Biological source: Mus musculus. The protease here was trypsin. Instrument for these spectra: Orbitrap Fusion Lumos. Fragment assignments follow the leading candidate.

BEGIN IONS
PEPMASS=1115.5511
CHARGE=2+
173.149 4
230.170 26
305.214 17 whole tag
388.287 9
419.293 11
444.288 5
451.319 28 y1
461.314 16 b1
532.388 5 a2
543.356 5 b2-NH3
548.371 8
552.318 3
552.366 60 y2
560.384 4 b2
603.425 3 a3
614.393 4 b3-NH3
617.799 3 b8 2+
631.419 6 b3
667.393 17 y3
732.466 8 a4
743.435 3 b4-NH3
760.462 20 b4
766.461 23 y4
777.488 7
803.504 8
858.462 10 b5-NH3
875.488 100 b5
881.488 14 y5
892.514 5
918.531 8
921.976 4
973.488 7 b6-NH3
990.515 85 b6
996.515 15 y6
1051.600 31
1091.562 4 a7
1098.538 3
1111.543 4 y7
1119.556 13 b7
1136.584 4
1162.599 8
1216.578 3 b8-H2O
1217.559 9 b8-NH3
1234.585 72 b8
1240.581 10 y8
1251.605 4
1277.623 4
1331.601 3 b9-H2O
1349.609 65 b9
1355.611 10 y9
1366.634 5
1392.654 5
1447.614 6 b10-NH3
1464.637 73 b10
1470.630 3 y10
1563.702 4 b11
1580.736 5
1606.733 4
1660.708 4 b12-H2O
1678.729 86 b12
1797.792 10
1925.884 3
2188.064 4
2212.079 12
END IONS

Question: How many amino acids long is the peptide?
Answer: A total of 14 residues.

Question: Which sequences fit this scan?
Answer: (+304.21)-RVAEDDEDDDVDTK(+304.21), 0.99

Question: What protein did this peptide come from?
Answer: Prothymosin alpha (Ptma, P26350), residues 90 to 103 (shared; other genes: 1).

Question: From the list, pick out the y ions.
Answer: y1, y2, y3, y4, y5, y6, y7, y8, y9 and y10.

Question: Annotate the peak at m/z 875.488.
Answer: The peak at m/z 875.488 comes from b5, that is, the first 5 residues (RVAED), charge 1+.